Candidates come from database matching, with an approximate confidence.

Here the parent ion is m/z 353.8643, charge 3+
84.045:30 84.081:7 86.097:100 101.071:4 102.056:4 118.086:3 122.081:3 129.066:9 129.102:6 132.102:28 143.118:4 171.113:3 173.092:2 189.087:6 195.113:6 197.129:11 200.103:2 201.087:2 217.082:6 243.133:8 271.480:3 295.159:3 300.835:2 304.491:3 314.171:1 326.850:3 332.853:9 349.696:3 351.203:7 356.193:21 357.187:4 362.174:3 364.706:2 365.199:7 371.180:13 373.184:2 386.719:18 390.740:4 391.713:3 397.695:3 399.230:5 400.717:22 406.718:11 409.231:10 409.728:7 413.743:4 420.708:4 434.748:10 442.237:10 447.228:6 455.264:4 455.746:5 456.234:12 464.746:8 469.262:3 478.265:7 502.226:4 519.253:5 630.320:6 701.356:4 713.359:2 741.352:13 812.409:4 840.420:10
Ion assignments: 86.097 imm(L/I), 84.045 imm(E-H2O), 132.102 y1, 400.717 b7++, 356.193 b6-H2O++, 456.234 b8-NH3++, 243.133 y2-NH3, 464.746 b8++, 365.199 b6++, 84.081 imm(K-NH3), 478.265 y8-NH3++, 189.087 a2, 217.082 b2, 630.320 b5, 455.746 b8-H2O++, 102.056 imm(E), 413.743 y7-NH3++, 101.071 imm(Q), 502.226 b4, 143.118 internal VA-CO, 391.713 b7-H2O++, 171.113 internal VA, 200.103 internal AQ, 373.184 b3, 314.171 y3-NH3
Match: SEREKVAQL
How sure: 0.99
Modifications: none | Monoisotopic mass: 1058.5720 Da | Matched intensity: 57% | Organism: Homo sapiens | Stretches of unproven order: S1-E2

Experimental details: Material from Homo sapiens was analysed. The sample: strain: HMy2.C1R transfected with HLA-B*40:02; material: B lymphoblastoid cells; extract: HLA class I-bound peptides (W6/32 immunoaffinity, acid elution). The peptides under study were measured in the absence of a protease digestion step. Peptides were fragmented with HCD and the spectra were recorded on Q Exactive.